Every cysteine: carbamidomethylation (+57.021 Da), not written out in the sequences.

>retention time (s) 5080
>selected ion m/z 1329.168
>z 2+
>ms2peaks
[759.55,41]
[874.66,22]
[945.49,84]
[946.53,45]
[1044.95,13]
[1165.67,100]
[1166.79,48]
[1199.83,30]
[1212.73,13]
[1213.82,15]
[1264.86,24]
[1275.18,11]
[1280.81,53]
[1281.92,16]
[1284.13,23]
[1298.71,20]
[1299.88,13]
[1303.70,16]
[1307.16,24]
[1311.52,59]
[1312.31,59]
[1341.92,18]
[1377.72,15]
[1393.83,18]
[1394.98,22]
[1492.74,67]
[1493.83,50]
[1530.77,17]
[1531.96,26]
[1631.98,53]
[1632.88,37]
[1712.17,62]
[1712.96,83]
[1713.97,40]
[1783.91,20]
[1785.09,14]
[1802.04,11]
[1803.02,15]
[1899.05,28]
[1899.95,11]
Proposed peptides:
1) VCYFTANGITHIDYKDTELLKR (prob. 0.90)
Mods: only the fixed ones; Backbone bonds with an ion: 10 of 21; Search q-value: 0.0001; Order not shown by the fragments: V1-C2, Y3-F4, T5-N7, G8-I9, Y14-K15, T17-R22
Peak assignments: 759.55 -> y6, 874.66 -> y7, 1044.95 -> y18(2+), 1165.67 -> y9, 1166.79 -> y9+i, 1199.83 -> y20(2+), 1280.81 -> y10, 1281.92 -> y10+i, 1377.72 -> b12, 1393.83 -> y11, 1492.74 -> b13, 1493.83 -> b13+i, 1530.77 -> y12, 1631.98 -> y13, 1632.88 -> y13+i, 1783.91 -> b15, 1802.04 -> y15, 1803.02 -> y15+i, 1899.05 -> b16 or y16-NH3

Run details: The origin of the sample is Staphylococcus aureus subsp. aureus str. Newman. Recorded for this sample: strain: Newman; material: cells; medium: chemically defined medium without methionine; treatment: methionine addition after methionine deprivation; dose: 10 mM methionine; time: 240 min after methionine addition; method: Orbitrap Elite, label-free. Proteolytic enzyme: trypsin. Fragmented by CID. The fragment scans are low resolution (about ±0.5 m/z).